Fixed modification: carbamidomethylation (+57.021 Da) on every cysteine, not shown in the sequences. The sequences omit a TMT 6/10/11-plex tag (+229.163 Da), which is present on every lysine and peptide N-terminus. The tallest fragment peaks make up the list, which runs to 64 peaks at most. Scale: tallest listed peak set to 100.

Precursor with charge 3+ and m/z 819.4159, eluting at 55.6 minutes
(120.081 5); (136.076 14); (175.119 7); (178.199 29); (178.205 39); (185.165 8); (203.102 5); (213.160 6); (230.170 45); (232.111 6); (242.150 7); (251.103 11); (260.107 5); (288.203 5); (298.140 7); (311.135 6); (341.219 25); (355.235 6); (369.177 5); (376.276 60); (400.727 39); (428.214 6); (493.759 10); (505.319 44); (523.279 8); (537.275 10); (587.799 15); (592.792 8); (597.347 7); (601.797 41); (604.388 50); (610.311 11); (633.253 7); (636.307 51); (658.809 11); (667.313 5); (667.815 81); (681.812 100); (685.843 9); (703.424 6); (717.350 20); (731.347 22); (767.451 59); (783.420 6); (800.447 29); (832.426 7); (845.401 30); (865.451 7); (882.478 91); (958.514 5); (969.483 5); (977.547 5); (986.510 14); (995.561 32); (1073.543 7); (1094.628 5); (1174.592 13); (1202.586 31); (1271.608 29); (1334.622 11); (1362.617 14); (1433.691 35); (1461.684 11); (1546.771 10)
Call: LRGEDGESECVIN[+0.9840]YVEK
Est. probability: 0.99
Molecular formula: C99[13C]8H172N24[15N]2O37S
Calculated mass: 2455.2307 Da
Intensity explained: 67%
Bond coverage: 11 of 16
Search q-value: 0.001
Protein match: Cytosolic 10-formyltetrahydrofolate dehydrogenase (Aldh1l1, Q8R0Y6)
Protein's organism: Mus musculus
Precursor neutral mass: 2455.226 Da
Stretches of unproven order: L1-D5, G6-E7
Fragment ions:
- 136.076: Imm-Y
- 185.165: int VI-CO
- 213.160: int VI
- 230.170: tag ion
- 232.111: int CV-CO
- 260.107: int CV
- 376.276: y1
- 400.727: b5++
- 493.759: b7++
- 505.319: y2
- 537.275: b8++
- 592.792: b9-H2O++
- 601.797: b9++
- 604.388: y3
- 681.812: b10++
- 731.347: b11++
- 767.451: y4
- 783.420: b5-NH3
- 800.447: b5
- 845.401: b13++
- 865.451: y5-NH3
- 882.478: y5
- 958.514: a7
- 969.483: b7-NH3
- 977.547: y6-H2O
- 986.510: b7
- 995.561: y6
- 1073.543: b8
- 1094.628: y7
- 1174.592: a9
- 1202.586: b9
- 1334.622: a10
- 1362.617: b10
- 1433.691: a11
- 1461.684: b11

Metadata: Organism of origin: Mus musculus. The sample: run type: fraction series; material: liver; genotype: Hlcs floxed; time: 24 h fasted; tmt mix: eGFP-injected control and iCre-injected Hlcs liver knockout; fraction: 20. Protease used: trypsin. Which instrument and fragmentation? Orbitrap Fusion Lumos and HCD.